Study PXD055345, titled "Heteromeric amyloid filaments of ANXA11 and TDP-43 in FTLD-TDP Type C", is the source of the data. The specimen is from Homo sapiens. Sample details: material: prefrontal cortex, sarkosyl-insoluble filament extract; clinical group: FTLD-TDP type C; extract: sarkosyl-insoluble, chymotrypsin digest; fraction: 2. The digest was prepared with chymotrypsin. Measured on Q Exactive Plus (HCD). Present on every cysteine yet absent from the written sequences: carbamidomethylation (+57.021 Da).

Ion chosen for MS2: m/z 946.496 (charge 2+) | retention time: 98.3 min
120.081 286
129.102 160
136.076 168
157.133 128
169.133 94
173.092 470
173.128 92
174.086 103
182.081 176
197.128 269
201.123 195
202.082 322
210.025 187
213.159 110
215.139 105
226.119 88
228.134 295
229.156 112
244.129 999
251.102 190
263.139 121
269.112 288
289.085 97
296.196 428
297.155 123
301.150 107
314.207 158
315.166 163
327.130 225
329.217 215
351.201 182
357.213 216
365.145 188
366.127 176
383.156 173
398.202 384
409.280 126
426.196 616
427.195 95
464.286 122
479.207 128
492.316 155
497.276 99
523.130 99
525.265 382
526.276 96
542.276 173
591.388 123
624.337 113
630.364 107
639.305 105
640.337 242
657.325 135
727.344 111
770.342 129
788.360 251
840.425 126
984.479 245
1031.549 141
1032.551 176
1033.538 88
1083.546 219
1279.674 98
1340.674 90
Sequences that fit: {"TAAIGGADMPVVITVLNSY": 0.99}
Chemical formula: C84H138N20O27S | Backbone bonds with an ion: 10 of 18 | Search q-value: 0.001 | Protein match: NAD(P) transhydrogenase, mitochondrial (NNT, Q13423) | Location: 823-841 | Species: Homo sapiens | Observed mass: 1890.977 Da | Order taken from the database: T1-A2, G5-D8, P10-V11, I13-L16
Assignments: 182.081 y1 | 269.112 y2 | 383.156 y3 | 173.092 b2 | 244.129 b3 | 357.213 b4 | 657.325 b8 | 788.360 b9 | 984.479 b11 | 1083.546 b12 | 251.102 y2-H2O | 365.145 y3-H2O | 366.127 y3-NH3 | 226.119 b3-H2O | 639.305 b8-H2O | 770.342 b9-H2O | 1279.674 b14-H2O | 329.217 a4 | 228.134 int(IGG) | 296.196 int(PVV) | 297.155 int(LNS-H2O) | 314.207 int(VIT) | 315.166 int(LNS) | 409.280 int(PVVI) | 136.076 immonium Y